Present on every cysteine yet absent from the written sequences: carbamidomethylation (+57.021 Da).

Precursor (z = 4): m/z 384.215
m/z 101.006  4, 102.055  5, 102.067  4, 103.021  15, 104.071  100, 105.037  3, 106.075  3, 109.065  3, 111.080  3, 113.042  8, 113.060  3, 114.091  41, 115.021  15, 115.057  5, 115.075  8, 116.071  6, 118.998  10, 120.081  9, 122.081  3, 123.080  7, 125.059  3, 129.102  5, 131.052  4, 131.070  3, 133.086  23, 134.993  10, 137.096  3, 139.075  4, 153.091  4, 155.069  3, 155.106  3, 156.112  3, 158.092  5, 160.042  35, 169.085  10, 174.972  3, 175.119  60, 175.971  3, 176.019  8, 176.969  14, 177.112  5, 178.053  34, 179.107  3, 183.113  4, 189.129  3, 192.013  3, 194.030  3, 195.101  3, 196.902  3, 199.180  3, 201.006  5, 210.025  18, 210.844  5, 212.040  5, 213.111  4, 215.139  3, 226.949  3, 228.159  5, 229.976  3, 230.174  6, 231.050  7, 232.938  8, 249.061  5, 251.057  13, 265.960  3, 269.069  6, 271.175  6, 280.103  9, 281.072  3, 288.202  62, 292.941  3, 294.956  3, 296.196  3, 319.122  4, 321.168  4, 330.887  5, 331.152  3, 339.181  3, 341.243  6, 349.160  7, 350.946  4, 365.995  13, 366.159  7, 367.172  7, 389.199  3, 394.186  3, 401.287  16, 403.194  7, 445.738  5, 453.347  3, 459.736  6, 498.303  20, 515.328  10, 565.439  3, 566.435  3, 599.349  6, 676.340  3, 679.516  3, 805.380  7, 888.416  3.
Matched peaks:
  175.12 y1 +R
  288.20 y2 +I
  401.29 y3 +L
  515.33 y4 +N
  676.34 b5
  805.38 b6 +E
  403.19 b6^2
  459.74 b7^2 +L
  158.09 y1-17
  271.18 y2-17
  498.30 y4-17
  599.35 y5-17
  394.19 b6-18^2
  102.06 immonium E
  120.08 immonium F
Sequence: DKRFEELTNLIR, probability 99%
Intensity explained: 26%; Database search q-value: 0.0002

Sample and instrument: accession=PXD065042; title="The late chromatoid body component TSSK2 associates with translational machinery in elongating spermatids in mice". The sample is from Mus musculus. Experimental condition: strain: C57BL/6; material: testis lysate; treatment: anti-TSSK2 immunoprecipitation; extract: co-immunoprecipitation on Protein G beads. The peptides result from digestion with trypsin. Precursors were fragmented using HCD; instrument: Q Exactive HF.